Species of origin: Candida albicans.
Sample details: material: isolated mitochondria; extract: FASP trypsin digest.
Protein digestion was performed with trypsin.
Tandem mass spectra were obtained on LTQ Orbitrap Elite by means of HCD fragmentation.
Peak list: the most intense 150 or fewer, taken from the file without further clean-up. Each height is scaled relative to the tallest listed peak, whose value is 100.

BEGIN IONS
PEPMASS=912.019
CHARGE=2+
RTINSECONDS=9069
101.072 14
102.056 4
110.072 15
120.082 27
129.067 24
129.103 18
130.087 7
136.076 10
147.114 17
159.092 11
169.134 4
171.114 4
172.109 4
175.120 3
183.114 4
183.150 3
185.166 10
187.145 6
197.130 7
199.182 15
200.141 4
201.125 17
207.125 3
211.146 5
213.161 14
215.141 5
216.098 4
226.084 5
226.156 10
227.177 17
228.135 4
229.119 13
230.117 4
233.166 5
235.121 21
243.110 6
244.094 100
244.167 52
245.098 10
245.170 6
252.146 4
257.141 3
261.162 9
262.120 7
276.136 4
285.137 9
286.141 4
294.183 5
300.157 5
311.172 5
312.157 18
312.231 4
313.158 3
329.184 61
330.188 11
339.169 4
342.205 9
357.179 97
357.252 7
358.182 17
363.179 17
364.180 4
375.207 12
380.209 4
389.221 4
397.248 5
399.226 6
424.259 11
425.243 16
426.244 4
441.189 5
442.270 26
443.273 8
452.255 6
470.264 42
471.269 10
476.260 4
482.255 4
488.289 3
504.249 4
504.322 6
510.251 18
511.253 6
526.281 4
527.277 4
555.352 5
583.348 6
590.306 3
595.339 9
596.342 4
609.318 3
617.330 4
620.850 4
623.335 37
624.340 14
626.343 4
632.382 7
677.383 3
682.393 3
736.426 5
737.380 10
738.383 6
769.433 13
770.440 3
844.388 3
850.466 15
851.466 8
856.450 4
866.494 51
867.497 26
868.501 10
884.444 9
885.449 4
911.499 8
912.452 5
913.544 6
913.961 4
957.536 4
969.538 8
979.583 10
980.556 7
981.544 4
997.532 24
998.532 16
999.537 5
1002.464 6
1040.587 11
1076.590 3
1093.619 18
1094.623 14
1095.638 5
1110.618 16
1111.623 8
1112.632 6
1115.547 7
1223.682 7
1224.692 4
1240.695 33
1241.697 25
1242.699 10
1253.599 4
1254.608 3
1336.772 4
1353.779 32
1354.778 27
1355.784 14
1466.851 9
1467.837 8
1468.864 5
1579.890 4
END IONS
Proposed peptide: GADLIIFNLPHQFLPK - 0.99
Bond coverage: 14 of 15 | Protein match: Glycerol-3-phosphate dehydrogenase [NAD(+)] (GPD1, Q59XU9) | Position in protein: 133-148 | Species: Candida albicans | Stretches of unproven order: G1-A2
Identified fragments: 101.072: a2 | 110.072: immonium H | 120.082: immonium F | 129.067: b2 | 129.103: y1-H2O | 130.087: y1-NH3 | 147.114: y1 | 183.150: int. LP-CO | 199.182: int. LI-CO | 200.141: int. NL-CO | 201.125: int. DL-CO | 207.125: int. PH-CO | 211.146: int. LP | 216.098: a3 | 226.084: b3-H2O | 226.156: y2-H2O | 227.177: int. LI | 228.135: int. NL | 229.119: int. DL | 233.166: int. IF-CO | 235.121: int. PH | 244.094: b3 | 244.167: y2 | 245.098: b3 M+1 | 245.170: y2 M+1 | 261.162: int. IF | 262.120: int. FN | 276.136: int. QF | 300.157: int. ADL | 329.184: a4 | 330.188: a4 M+1 | 339.169: b4-H2O | 342.205: int. DLI | 357.179: b4 | 357.252: y3 | 358.182: b4 M+1 | 363.179: int. PHQ | 364.180: int. PHQ M+1 | 375.207: int. IFN | 389.221: int. QFL | 442.270: a5 | 443.273: a5 M+1 | 452.255: b5-H2O | 470.264: b5 | 471.269: b5 M+1 | 488.289: int. IIFN | 504.322: y4 | 510.251: int. PHQF | 511.253: int. PHQF M+1 | 526.281: int. HQFL | 555.352: a6 | 583.348: b6 | 620.850: y10 2+ | 623.335: int. PHQFL | 624.340: int. PHQFL M+1 | 632.382: y5 | 769.433: y6 | 770.440: y6 M+1 | 866.494: y7 | 867.497: y7 M+1 | 868.501: y7 M+2 | 979.583: y8 | 1076.590: y9-NH3 | 1093.619: y9 | 1094.623: y9 M+1 | 1240.695: y10 | 1241.697: y10 M+1 | 1242.699: y10 M+2 | 1353.779: y11 | 1354.778: y11 M+1 | 1355.784: y11 M+2 | 1466.851: y12